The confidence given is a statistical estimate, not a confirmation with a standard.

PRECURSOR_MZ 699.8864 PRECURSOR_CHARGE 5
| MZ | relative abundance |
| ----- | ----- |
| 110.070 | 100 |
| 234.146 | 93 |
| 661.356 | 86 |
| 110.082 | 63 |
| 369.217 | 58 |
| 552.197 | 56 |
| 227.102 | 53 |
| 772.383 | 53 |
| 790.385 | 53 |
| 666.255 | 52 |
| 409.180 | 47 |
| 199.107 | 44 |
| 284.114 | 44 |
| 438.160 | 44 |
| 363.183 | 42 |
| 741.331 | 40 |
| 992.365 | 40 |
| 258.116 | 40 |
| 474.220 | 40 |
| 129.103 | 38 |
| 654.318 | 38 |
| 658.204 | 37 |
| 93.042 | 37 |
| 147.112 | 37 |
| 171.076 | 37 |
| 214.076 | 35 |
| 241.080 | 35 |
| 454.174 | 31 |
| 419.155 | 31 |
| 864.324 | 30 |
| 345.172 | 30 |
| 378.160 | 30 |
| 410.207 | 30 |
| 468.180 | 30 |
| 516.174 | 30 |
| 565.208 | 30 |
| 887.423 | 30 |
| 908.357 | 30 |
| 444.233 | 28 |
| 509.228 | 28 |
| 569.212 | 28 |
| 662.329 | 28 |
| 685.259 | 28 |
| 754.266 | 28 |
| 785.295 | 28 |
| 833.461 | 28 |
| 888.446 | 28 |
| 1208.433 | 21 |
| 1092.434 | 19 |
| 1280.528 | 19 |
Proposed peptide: ESTHDNHSDSSTHEEM(ox)DHSGSADVPEGLQESK
Assignment confidence: highly likely
Other candidates: n/a
PTMs: oxidation on M16
Elemental formula: C137H207N43O63S
Monoisotopic mass: 3494.4037 Da
Explained intensity: 40%
Protein: Uncharacterized protein YdhK (ydhK, O05503)
Residues: 47-78
Protein's organism: Bacillus subtilis
Precursor neutral mass: 3494.396 Da
Order taken from the database: E1-S8, D9-E15, M16-V24, G27-Q29
What each peak is:
110.070 → imm H
234.146 → y2
661.356 → y6
552.197 → b5-H2O
772.383 → y7-H2O
790.385 → y7
666.255 → b6-H2O
363.183 → y3
474.220 → y4-NH3
129.103 → y1-H2O
147.112 → y1
345.172 → y3-H2O
468.180 → internal THDN
565.208 → b15(3+)
908.357 → b8
444.233 → y8(2+)

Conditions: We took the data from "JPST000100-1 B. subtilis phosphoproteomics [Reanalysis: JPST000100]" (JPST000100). The material is from Bacillus subtilis. Sample details: extract: phosphopeptide enrichment. Digested with trypsin. Analysis was carried out on TripleTOF 5600.